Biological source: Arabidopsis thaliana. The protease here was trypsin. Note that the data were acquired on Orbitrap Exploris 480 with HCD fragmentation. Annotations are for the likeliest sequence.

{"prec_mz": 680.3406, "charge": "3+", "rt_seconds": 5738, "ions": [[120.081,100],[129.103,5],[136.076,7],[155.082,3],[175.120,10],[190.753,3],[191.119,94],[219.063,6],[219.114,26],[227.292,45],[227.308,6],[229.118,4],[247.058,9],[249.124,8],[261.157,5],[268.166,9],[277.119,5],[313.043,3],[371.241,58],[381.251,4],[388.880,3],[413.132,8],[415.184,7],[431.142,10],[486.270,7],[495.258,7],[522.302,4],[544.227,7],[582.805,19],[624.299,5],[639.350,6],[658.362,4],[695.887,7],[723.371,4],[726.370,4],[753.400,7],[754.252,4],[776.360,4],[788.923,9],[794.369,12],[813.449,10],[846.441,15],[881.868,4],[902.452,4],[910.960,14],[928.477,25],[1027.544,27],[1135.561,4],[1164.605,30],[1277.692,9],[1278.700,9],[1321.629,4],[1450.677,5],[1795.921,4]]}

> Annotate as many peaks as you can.
y1 +R = 175.120 | y3 +PV = 371.241 | y4 +D = 486.270 | y7 +DIV = 813.449 | y8 +D = 928.477 | y9 +V = 1027.544 | y10 +H = 1164.605 | y10^2+ = 582.805 | y11 +I = 1277.692 | y11^2+ = 639.350 | y12^2+ +I = 695.887 | y13^2+ +D = 753.400 | y14^2+ +A = 788.923 | y15^2+ +D = 846.441 | y16^2+ +E = 910.960 | b2 +AF = 219.114 | y16-NH3^2+ = 902.452 | a2 = 191.119 | internal DI = 229.118 | internal FE-CO = 249.124 | internal FE = 277.119 | internal DADI = 415.184 | internal EDAD = 431.142 | imm(F) = 120.081 | y11 isotope = 1278.700

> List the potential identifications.
AFEDADIIHVDDIVDPVR (confidence 99%)

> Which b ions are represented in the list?
b2.

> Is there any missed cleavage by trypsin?
Zero missed sites.